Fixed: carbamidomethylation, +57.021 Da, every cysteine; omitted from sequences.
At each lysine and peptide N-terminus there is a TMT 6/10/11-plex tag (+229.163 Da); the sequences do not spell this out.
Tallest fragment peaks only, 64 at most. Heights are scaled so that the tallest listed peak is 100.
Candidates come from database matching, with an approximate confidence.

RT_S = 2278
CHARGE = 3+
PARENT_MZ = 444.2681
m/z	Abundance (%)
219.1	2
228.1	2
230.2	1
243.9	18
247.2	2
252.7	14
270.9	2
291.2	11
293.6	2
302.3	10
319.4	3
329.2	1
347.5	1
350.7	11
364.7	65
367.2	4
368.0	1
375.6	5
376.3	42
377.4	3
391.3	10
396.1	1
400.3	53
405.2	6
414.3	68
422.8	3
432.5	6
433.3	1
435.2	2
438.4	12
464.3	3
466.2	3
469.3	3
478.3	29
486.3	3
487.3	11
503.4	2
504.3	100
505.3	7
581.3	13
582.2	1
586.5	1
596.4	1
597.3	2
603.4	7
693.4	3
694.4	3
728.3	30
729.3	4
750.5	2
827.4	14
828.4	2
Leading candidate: HVDFVQK
Match confidence: secure, 99%
Precursor mass error: +1.1 ppm
Share of listed intensity explained: 74%
Bond coverage: 6 of 6
Protein: Maternal embryonic leucine zipper kinase (MELK, Q14680)
Taxon: Homo sapiens
Measured neutral mass: 1329.782 Da
Order not fixed by the main ion series: none
Assignments:
252.7,y2(2+)
291.2,b3(2+)
302.3,y3(2+)
364.7,b4(2+)
367.2,b1
376.3,y1
377.4,y1 isotope
405.2,b5-H2O(2+)
414.3,b5(2+)
466.2,b2
469.3,b6-H2O(2+)
478.3,b6(2+)
486.3,y2-H2O
487.3,y2-NH3
504.3,y2
505.3,y2 isotope
581.3,b3
582.2,b3 isotope
603.4,y3
728.3,b4
729.3,b4 isotope
750.5,y4
827.4,b5
828.4,b5 isotope

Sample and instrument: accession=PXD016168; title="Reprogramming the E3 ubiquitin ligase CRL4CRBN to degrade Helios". This one is from Homo sapiens. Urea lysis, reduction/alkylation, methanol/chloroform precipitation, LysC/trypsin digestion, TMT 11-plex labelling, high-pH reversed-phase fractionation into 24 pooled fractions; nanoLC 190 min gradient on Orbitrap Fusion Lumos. Sample details: run type: fraction series; strain: Jurkat; material: cells; health: T-cell acute lymphoblastic leukemia cell line; time: 4 hours; tmt channels: vehicle (DMSO) x3, ALV1 1 µM, ALV2 1 µM; fraction: 5. Digest: trypsin. Acquisition: CID on Orbitrap Fusion Lumos. Fragments were measured at unit resolution, so match them within 0.5 m/z.